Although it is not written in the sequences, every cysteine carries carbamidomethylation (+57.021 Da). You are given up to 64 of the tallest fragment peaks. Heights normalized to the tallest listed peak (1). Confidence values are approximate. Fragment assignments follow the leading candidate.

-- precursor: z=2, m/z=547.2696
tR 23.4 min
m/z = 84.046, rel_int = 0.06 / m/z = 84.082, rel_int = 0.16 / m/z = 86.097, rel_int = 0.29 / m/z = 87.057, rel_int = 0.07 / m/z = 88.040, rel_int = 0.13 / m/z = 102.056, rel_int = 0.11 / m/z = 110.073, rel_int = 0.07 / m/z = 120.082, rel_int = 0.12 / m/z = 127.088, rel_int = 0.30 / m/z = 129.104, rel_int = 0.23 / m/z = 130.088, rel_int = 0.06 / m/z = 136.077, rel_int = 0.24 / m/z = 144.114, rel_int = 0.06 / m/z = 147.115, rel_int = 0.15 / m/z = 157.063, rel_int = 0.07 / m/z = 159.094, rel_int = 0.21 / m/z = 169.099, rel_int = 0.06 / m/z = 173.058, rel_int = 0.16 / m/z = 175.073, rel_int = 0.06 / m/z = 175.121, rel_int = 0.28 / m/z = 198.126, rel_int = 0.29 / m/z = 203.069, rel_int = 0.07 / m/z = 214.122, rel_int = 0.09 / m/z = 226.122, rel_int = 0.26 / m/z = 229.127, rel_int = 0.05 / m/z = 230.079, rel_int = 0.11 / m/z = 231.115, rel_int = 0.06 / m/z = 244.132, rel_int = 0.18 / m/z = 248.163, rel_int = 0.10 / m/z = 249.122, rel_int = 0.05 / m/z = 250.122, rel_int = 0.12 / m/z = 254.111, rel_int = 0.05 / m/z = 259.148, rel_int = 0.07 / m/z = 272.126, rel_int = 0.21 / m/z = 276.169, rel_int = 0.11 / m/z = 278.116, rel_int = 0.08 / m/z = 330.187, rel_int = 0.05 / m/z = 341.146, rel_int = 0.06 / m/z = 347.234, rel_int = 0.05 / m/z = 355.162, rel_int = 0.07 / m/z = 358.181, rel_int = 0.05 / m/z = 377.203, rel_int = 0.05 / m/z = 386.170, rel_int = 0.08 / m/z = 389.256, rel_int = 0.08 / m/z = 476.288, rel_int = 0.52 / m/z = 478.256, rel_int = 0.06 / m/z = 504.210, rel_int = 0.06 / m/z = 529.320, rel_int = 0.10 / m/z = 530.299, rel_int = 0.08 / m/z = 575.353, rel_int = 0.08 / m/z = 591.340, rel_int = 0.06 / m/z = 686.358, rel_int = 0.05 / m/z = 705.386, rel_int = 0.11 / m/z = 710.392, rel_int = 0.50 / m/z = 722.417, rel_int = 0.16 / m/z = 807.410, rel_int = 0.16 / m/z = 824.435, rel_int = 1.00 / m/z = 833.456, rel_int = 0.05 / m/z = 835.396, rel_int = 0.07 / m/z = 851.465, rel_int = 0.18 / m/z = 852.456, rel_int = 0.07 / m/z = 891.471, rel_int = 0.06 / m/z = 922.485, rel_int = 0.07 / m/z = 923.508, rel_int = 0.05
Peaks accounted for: y1 +K (147.115) | y3 +TE (377.203) | y4 +T (478.256) | y5 +L (591.340) | y6 +N (705.386) | y7 +W (891.471) | b2 +SD (203.069) | y1-H2O (129.104) | y1-NH3 (130.088) | y4-NH3^2 (231.115) | a2 (175.073) | Imm-E-H2O (84.046) | Imm-K-NH3 (84.082) | Imm-L/I (86.097) | Imm-N (87.057) | Imm-D (88.040) | Imm-E (102.056) | Imm-W (159.094)
Sequence: SDWNLTTEK (highly likely, 90%)
Chemical formula: C47H72N12O18
Cleavages seen: 6 of 8
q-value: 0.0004
Source protein: Eukaryotic translation initiation factor 3 subunit M (EIF3M, Q7L2H7)
Position in protein: 152-160
Species: Homo sapiens
Measured neutral mass: 1092.525 Da
Residues whose order the peaks leave open: S1-D2, T7-E8

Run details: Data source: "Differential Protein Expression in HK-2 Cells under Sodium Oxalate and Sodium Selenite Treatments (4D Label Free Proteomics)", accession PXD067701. Sampled organism(s): Homo sapiens. The sample: strain: HK-2; material: cells; treatment: sodium oxalate. Digestion was done with trypsin. The instrument was Q Exactive, and the fragmentation method was HCD.